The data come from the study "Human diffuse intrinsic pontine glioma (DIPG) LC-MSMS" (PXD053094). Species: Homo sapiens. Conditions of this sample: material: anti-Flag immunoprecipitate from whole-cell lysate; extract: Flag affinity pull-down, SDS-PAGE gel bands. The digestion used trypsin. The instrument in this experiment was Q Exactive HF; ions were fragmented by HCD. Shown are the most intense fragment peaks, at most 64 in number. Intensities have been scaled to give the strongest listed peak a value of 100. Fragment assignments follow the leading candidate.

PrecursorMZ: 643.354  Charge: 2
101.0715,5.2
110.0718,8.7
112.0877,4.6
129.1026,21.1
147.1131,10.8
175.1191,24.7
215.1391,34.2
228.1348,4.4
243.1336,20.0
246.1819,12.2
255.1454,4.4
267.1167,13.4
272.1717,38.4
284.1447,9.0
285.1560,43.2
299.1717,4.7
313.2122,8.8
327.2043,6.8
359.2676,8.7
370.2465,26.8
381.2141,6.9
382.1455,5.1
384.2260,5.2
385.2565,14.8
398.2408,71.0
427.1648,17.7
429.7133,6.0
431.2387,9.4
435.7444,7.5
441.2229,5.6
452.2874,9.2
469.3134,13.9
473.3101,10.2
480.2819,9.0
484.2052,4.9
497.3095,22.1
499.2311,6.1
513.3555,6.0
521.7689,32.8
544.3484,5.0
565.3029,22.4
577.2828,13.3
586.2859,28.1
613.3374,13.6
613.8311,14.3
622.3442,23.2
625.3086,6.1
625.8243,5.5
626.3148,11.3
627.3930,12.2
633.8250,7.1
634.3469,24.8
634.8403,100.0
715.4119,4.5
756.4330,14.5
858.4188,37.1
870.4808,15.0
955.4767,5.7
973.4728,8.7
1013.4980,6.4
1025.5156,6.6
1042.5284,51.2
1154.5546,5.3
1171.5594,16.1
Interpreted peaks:
175.1191: y1 +R
715.4119: y6
565.3029: y9^2 +REE
313.2122: b2 +RR
955.4767: y8-H2O
634.3469: prec-H2O^2
634.8403: prec-NH3^2
101.0715: Imm-Q
112.0877: Imm-R-NH3
Assignment: RREEEGLQLR (prob. 0.65); RREEEGIQLR (prob. 0.25)
The I/L forms fit the peaks equally well.